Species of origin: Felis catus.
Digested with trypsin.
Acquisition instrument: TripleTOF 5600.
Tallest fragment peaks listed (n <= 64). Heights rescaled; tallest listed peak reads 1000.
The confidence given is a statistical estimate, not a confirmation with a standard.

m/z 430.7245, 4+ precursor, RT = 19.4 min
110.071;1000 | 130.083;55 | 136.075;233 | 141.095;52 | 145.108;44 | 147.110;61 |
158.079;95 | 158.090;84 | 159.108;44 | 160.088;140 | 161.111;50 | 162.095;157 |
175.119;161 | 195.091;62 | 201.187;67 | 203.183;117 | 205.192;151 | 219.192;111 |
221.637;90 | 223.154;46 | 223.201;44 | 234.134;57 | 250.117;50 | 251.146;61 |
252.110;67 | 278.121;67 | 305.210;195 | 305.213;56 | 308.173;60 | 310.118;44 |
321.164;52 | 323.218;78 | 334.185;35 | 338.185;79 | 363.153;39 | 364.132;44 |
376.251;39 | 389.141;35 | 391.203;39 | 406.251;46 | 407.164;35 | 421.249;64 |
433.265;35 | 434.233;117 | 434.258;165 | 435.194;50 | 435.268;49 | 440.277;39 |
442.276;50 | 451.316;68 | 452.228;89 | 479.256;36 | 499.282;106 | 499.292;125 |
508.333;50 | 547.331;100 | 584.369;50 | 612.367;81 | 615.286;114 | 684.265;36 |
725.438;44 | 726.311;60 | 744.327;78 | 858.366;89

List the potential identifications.
[iTRAQ8plex]-HGLLHNEYNYR, confident

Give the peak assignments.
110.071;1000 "imm H" | 130.083;55 "unknown" | 136.075;233 "imm Y" | 141.095;52 "unknown" | 145.108;44 "unknown" | 147.110;61 "unknown" |
158.079;95 "unknown" | 158.090;84 "y1-NH3" | 159.108;44 "unknown" | 160.088;140 "unknown" | 161.111;50 "unknown" | 162.095;157 "unknown" |
175.119;161 "y1" | 195.091;62 "unknown" | 201.187;67 "unknown" | 203.183;117 "unknown" | 205.192;151 "unknown" | 219.192;111 "unknown" |
221.637;90 "b1^2+" | 223.154;46 "unknown" | 223.201;44 "unknown" | 234.134;57 "unknown" | 250.117;50 "unknown" | 251.146;61 "unknown" |
252.110;67 "internal HN" | 278.121;67 "unknown" | 305.210;195 "unknown" | 305.213;56 "whole tag" | 308.173;60 "unknown" | 310.118;44 "unknown" |
321.164;52 "unknown" | 323.218;78 "unknown" | 334.185;35 "unknown" | 338.185;79 "y2" | 363.153;39 "unknown" | 364.132;44 "unknown" |
376.251;39 "unknown" | 389.141;35 "unknown" | 391.203;39 "unknown" | 406.251;46 "unknown" | 407.164;35 "unknown" | 421.249;64 "unknown" |
433.265;35 "unknown" | 434.233;117 "unknown" | 434.258;165 "unknown" | 435.194;50 "y3-NH3" | 435.268;49 "unknown" | 440.277;39 "unknown" |
442.276;50 "b1" | 451.316;68 "unknown" | 452.228;89 "y3" | 479.256;36 "unknown" | 499.282;106 "unknown" | 499.292;125 "b2" |
508.333;50 "unknown" | 547.331;100 "unknown" | 584.369;50 "unknown" | 612.367;81 "b3" | 615.286;114 "y4" | 684.265;36 "unknown" |
725.438;44 "unknown" | 726.311;60 "y5-H2O" | 744.327;78 "y5" | 858.366;89 "y6"